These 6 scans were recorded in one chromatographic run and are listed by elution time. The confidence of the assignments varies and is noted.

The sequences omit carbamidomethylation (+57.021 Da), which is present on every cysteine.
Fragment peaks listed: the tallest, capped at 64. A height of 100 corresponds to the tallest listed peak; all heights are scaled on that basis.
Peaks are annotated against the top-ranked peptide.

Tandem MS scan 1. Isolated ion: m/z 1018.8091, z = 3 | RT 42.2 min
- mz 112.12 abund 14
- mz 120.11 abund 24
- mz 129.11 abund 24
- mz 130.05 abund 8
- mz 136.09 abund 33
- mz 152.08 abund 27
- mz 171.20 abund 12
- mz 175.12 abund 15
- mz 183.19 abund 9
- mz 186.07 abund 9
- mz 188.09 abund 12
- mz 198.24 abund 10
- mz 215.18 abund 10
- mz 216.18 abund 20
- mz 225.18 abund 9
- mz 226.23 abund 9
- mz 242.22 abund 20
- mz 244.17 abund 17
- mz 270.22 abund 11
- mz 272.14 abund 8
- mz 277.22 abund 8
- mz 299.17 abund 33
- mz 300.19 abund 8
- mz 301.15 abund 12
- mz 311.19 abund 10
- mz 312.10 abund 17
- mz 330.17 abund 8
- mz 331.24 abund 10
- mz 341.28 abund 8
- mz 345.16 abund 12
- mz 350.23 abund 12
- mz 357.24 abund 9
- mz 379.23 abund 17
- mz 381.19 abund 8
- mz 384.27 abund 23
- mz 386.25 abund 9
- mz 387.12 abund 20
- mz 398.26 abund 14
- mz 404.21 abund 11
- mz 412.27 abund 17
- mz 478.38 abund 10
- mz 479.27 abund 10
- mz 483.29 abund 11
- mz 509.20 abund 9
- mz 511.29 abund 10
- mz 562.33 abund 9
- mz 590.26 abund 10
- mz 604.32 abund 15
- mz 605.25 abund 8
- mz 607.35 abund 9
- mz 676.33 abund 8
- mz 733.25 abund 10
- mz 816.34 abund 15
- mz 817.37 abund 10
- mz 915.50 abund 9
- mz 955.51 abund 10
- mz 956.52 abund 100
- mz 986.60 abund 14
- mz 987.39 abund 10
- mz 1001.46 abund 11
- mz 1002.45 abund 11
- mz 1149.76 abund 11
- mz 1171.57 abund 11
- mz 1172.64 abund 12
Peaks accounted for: 175.12 [y_1+ +R]; 331.24 [y_3+ +VG]; 604.32 [y_6+ +GSE]; 733.25 [y_7+ +E]; 956.52 [y_18++]; 216.18 [b_2+ +NT]; 215.18 [y_2-NH3+]; 345.16 [b_3-H2O+]; 188.09 [a_2+]; 120.11 [imm(F)]; 136.09 [imm(Y)]
Suggested sequence: NTFETTPDHVLSAYKDNAAVM(ox)EGSEVGR, 60%
Precursor neutral mass: 3053.405 Da

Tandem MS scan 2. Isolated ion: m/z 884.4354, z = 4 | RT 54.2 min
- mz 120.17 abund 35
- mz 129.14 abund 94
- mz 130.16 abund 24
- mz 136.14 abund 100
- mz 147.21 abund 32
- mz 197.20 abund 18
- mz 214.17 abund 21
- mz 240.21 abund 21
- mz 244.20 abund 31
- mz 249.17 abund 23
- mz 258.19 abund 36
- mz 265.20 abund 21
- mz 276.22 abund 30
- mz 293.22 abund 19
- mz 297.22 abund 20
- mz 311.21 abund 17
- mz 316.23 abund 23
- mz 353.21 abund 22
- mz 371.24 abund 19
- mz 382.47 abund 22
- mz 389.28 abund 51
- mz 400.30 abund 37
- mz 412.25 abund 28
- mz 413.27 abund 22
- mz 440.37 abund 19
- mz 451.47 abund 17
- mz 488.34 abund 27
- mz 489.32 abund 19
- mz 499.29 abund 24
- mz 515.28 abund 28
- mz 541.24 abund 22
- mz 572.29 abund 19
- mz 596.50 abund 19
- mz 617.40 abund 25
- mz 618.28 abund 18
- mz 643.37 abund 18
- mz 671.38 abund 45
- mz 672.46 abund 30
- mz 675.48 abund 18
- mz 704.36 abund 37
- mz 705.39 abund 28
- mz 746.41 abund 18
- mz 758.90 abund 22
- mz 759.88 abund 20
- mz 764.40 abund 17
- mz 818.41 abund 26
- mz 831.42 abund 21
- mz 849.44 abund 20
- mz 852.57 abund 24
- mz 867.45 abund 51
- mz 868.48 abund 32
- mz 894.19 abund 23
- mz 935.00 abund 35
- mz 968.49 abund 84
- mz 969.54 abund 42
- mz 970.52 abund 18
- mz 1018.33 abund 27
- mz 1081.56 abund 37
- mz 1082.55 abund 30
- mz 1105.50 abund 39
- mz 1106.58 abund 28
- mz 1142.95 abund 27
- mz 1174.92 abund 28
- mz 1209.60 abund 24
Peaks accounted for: 147.21 [y_1+ +K]; 276.22 [y_2+ +E]; 389.28 [y_3+ +L]; 488.34 [y_4+ +V]; 617.40 [y_5+ +E]; 704.36 [y_6+ +S]; 867.45 [y_7+ +Y]; 968.49 [y_8+ +T]; 1081.56 [y_9+ +L]; 1209.60 [y_10+ +Q]; 400.30 [b_4+]; 515.28 [b_5+ +D]; 572.29 [b_6+ +G]; 671.38 [b_7+ +V]; 818.41 [b_8+ +F]; 1105.50 [b_11+ +TAD]; 758.90 [b_15++]; 129.14 [y_1-H2O+]; 371.24 [y_3-H2O+]; 935.00 [b_19-H2O++]; 643.37 [a_7+]; 258.19 [b_5++ or y_2-H2O+]; 120.17 [imm(F)]; 136.14 [imm(Y)]; 868.48 [y_7+ M+1]; 969.54 [y_8+ M+1]; 1082.55 [y_9+ M+1]; 1106.58 [b_11+ M+1]
Suggested sequence: ATKVDGVFTADPAKDPTATM(ox)YEQLTYSEVLEK, 99%
Intensity explained: 58% | Precursor neutral mass: 3533.712 Da

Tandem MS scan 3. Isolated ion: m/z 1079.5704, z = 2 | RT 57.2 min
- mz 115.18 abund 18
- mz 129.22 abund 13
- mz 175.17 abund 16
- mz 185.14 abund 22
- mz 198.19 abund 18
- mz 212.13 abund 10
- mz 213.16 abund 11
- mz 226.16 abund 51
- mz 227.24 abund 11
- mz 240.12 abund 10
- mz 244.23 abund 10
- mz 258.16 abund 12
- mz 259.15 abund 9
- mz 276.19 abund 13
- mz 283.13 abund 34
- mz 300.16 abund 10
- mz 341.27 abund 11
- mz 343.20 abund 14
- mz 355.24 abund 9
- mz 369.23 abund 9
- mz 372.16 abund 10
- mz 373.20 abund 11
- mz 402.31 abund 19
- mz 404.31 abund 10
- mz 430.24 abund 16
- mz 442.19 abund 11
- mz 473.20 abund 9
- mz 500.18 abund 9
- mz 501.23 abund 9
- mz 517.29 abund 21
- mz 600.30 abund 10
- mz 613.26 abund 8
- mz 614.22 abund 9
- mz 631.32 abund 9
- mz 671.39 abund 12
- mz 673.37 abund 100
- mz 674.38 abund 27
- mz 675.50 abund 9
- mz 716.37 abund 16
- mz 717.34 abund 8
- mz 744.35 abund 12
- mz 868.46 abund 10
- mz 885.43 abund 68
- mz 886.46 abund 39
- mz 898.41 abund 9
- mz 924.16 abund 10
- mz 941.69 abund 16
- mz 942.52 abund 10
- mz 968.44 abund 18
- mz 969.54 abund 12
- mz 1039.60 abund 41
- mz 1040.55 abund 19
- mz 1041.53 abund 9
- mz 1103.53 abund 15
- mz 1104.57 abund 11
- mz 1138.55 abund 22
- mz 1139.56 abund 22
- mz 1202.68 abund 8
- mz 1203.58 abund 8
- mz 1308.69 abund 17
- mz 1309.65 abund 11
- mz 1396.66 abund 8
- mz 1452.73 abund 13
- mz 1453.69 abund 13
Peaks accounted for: 175.17 [y_1+ +R]; 276.19 [y_2+ +T]; 404.31 [y_3+ +Q]; 517.29 [y_4+ +L]; 673.37 [y_6+ +GV]; 885.43 [y_8+ +PD]; 1103.53 [y_10+ +AM(ox)]; 1202.68 [y_11+ +V]; 213.16 [b_2+ +VL]; 258.16 [y_2-H2O+]; 868.46 [y_8-NH3+]; 185.14 [a_2+]; 671.39 [a_7+]; 674.38 [y_6+ M+1]; 886.46 [y_8+ M+1]; 1104.57 [y_10+ M+1]
Suggested sequence: VLPQGFGSGLVAM(ox)PDGVLQTR, 90%
Intensity explained: 37% | Precursor neutral mass: 2157.126 Da

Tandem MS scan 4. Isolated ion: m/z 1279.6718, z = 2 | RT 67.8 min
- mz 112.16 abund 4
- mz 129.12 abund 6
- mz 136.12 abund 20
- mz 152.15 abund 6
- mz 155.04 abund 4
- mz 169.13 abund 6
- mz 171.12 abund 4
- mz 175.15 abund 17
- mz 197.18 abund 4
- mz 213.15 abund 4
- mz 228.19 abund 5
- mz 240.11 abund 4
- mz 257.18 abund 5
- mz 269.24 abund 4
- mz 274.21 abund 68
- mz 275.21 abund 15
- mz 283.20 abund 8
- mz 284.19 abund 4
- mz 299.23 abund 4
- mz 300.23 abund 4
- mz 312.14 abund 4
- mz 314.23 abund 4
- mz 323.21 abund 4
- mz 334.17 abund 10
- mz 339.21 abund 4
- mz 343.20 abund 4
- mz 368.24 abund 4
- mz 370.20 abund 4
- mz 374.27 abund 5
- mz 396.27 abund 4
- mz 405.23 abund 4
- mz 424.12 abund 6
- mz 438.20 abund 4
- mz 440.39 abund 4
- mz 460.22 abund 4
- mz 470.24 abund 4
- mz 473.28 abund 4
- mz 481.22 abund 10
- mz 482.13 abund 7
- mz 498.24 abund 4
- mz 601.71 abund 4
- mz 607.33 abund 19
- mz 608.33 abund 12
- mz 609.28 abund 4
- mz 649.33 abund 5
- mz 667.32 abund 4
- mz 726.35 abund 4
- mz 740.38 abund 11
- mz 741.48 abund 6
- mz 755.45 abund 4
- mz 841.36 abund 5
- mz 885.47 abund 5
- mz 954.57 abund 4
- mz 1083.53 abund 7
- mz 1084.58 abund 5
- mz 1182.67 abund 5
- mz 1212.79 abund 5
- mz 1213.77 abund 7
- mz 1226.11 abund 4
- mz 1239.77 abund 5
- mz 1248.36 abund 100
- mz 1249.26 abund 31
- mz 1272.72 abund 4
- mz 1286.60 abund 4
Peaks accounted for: 175.15 [y_1+ +R]; 274.21 [y_2+ +V]; 460.22 [y_4+ +AD]; 607.33 [y_5+ +F]; 129.12 [b_2+ +GA]; 228.19 [b_3+ +V]; 726.35 [b_8+]; 257.18 [y_2-NH3+]; 339.21 [b_4-NH3+]; 396.27 [b_5-NH3+]; 498.24 [a_6+]
Suggested sequence: GAVQGIAELITRPGLM(ox)NVDFADVR, 90%
Intensity explained: 25% | Precursor neutral mass: 2557.329 Da

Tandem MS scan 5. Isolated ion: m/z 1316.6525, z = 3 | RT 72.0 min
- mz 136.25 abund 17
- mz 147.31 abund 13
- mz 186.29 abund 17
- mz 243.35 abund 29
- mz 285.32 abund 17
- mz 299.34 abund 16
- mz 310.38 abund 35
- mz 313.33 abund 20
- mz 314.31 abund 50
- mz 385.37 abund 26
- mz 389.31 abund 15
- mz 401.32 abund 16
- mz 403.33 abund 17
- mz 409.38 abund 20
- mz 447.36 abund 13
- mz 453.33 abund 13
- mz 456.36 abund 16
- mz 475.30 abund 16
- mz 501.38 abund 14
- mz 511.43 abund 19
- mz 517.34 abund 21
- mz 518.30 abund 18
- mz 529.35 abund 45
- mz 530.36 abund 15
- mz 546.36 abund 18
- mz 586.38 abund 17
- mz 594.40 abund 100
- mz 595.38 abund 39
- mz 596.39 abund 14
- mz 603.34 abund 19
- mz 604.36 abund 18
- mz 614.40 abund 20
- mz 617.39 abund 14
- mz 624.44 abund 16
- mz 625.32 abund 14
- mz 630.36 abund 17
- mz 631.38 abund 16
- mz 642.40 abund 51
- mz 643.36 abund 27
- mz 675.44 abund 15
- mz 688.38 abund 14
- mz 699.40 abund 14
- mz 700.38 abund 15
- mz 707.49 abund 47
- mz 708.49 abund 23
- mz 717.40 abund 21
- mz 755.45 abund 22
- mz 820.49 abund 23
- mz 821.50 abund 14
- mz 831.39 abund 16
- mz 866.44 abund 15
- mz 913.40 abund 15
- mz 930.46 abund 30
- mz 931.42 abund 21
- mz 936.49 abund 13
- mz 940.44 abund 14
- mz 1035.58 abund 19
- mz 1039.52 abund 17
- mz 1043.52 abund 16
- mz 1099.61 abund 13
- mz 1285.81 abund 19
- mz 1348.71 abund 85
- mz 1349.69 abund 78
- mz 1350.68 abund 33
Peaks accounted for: 147.31 [y_1+ +K]; 310.38 [y_2+ +Y]; 409.38 [y_3+ +V]; 594.40 [y_5+ +GQ]; 707.49 [y_6+ +I]; 820.49 [y_7+ +I]; 1035.58 [y_9+ +SQ]; 1348.71 [y_12+ +PTD]; 243.35 [b_2+ +NQ]; 314.31 [b_3+ +A]; 385.37 [b_4+ +A]; 456.36 [b_5+ +A]; 603.34 [b_6+ +M(ox)]; 717.40 [b_8+ +GG]; 831.39 [b_9+ +N]; 930.46 [b_10+ +V]; 586.38 [b_6-NH3+]; 642.40 [b_7-H2O+]; 699.40 [b_8-H2O+]; 700.38 [b_8-NH3+]; 913.40 [b_10-NH3+]; 1043.52 [b_11+ or y_19++]; 136.25 [imm(Y)]; 595.38 [y_5+ M+1]; 708.49 [y_6+ M+1]; 821.50 [y_7+ M+1]; 931.42 [b_10+ M+1]; 1349.69 [y_12+ M+1]
Suggested sequence: NQAAAM(ox)GGNVIYGISSPSQGM(ox)LSSFVPTDSQIIGQVYK, 90%
Intensity explained: 58% | Precursor neutral mass: 3946.936 Da

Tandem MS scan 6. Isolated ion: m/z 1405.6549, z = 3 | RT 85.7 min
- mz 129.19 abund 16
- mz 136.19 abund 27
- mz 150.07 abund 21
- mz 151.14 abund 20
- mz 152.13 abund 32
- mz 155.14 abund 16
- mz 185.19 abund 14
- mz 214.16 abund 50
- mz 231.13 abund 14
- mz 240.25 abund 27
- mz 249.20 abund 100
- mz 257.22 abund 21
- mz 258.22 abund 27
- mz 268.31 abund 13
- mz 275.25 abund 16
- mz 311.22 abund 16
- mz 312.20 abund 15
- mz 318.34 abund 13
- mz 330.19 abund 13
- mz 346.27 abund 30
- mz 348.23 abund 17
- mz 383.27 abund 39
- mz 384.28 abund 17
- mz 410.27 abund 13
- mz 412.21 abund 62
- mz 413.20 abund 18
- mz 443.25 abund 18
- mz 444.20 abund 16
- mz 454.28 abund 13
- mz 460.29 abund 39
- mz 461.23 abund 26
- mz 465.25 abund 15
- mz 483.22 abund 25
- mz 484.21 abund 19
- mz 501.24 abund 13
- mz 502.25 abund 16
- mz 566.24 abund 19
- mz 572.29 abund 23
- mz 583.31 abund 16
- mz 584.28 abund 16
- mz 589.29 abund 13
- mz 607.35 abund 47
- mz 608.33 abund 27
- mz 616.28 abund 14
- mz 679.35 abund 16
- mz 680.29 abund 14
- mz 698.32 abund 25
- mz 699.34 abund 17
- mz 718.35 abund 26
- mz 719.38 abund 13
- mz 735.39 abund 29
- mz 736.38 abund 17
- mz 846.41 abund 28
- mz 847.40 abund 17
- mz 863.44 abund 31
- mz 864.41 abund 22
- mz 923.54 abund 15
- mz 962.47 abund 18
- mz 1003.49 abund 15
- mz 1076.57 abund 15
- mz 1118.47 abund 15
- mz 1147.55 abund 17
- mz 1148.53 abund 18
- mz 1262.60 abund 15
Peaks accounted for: 275.25 [y_2+ +QK]; 346.27 [y_3+ +A]; 460.29 [y_4+ +N]; 607.35 [y_5+ +F]; 735.39 [y_6+ +Q]; 863.44 [y_7+ +Q]; 962.47 [y_8+ +V]; 1076.57 [y_9+ +N]; 1147.55 [y_10+ +A]; 1262.60 [y_11+ +D]; 249.20 [b_2+ +TM(ox)]; 412.21 [b_3+ +Y]; 483.22 [b_4+ +A]; 257.22 [y_2-H2O+]; 258.22 [y_2-NH3+]; 443.25 [y_4-NH3+]; 589.29 [y_5-H2O+]; 718.35 [y_6-NH3+]; 231.13 [b_2-H2O+]; 465.25 [b_4-H2O+]; 566.24 [b_5-H2O+]; 679.35 [b_6-H2O+]; 136.19 [imm(Y)]; 413.20 [b_3+ M+1]; 719.38 [y_6-NH3+ M+1]; 736.38 [y_6+ M+1]; 864.41 [y_7+ M+1]
Suggested sequence: TM(ox)YATLEEAIDAAREEFLADNPGIDAEDANVQQFNAQK, 90%
Intensity explained: 50% | Precursor neutral mass: 4213.943 Da

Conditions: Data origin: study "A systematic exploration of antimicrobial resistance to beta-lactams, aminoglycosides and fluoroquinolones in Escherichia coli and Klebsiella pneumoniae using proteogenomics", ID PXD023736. Species: Escherichia coli. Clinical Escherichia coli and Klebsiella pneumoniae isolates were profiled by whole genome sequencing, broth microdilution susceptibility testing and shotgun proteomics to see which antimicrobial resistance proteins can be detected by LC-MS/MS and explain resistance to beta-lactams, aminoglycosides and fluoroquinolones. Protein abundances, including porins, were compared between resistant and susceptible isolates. Experimental condition: material: cell pellet; medium: Mueller-Hinton II broth; time: overnight culture. Enzyme: trypsin. Spectra were recorded on Orbitrap Fusion Lumos using HCD fragmentation. Fragment masses are of low resolution, good to about 0.5 m/z.